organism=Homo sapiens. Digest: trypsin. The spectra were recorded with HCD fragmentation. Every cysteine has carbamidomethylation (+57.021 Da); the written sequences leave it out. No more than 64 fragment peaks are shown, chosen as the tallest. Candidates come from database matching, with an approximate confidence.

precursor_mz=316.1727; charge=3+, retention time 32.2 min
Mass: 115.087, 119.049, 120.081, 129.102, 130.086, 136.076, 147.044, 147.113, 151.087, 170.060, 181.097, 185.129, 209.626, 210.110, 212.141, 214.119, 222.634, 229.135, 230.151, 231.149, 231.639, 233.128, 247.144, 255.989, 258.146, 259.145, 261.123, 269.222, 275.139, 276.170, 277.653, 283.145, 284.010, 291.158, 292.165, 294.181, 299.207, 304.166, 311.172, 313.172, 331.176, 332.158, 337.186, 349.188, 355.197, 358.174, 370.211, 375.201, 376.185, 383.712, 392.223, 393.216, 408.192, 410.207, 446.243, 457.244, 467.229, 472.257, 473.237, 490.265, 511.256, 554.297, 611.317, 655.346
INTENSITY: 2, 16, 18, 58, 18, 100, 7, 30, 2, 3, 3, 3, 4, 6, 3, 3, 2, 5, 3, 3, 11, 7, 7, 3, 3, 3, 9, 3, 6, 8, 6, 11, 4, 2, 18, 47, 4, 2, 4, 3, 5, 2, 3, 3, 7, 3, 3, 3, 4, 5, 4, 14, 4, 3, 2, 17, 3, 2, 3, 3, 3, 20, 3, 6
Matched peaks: y1 147.113 | y2 294.181 | y3 457.244 | y4 554.297 | y4^2+ 277.653 | y5 655.346 | y6^2+ 392.223 | b2 292.165 | b3 393.216 | b4 490.265 | y1-H2O 129.102 | y1-NH3 130.086 | y2-H2O 276.170 | y6-NH3^2+ 383.712 | b2-NH3 275.139 | b3-H2O 375.201 | b3-NH3 376.185 | b4-H2O 472.257 | b4-NH3 473.237 | int KT-H2O 212.141 | int KT 230.151 | int PY-CO 233.128 | int PY 261.123 | int PYF 408.192 | imm F 120.081 | imm Y 136.076
ID: YKTPYFK - 0.99
Mods: none
Formula: C48H67N9O11
Monoisotopic mass: 945.4960 Da
Share of listed intensity explained: 73%
Species: Homo sapiens
Neutral mass: 945.496 Da
Stretches of unproven order: none